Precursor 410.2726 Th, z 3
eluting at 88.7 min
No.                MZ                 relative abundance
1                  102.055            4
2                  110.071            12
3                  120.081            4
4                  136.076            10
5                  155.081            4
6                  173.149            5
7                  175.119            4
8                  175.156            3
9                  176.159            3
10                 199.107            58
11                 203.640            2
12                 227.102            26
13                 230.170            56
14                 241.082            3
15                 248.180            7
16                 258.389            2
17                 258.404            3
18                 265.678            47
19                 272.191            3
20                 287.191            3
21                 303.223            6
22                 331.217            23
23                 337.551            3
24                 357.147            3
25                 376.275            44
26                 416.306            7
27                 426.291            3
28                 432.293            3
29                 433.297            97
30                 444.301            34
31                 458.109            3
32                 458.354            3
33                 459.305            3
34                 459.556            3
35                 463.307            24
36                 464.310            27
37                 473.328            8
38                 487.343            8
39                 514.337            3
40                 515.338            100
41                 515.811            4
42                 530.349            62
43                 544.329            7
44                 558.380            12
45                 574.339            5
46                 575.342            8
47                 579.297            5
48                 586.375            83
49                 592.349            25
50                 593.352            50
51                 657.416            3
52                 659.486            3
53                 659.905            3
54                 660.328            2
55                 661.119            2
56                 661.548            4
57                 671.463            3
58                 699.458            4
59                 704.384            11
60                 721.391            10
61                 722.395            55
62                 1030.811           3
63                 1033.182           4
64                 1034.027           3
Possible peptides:
1) [+229.1629]-TIAALPGK[+229.1629] (prob. 0.99)
Modifications: a TMT 6/10/11-plex tag on the N-terminus and a TMT 6/10/11-plex tag on K8 | Elemental formula: C51[13C]8H103N11[15N]2O14 | Monoisotopic mass: 1227.7957 Da | Precursor mass error: +0.3 ppm | Intensity explained: 57% | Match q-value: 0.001 | Protein's organism: Mus musculus | Residues the ladder does not order: none
Interpreted peaks: 376.275 -> y1, 433.297 -> y2, 530.349 -> y3, 265.678 -> y3^2, 331.217 -> b1, 444.301 -> b2, 515.338 -> b3, 586.375 -> b4, 699.458 -> b5, 426.291 -> b2-H2O, 303.223 -> a1, 416.306 -> a2, 487.343 -> a3, 558.380 -> a4, 671.463 -> a5, 155.081 -> int(PG), 230.170 -> intact tag

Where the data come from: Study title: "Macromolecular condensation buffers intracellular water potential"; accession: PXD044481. This one is from Mus musculus. Sample conditions: material: primary lung fibroblasts; tmt channels: control, hypoosmotic, hyperosmotic, low temperature, high temperature (duplicates) mixed in one run. The proteins underwent trypsin digestion. Instrument: Q Exactive; fragmentation: HCD.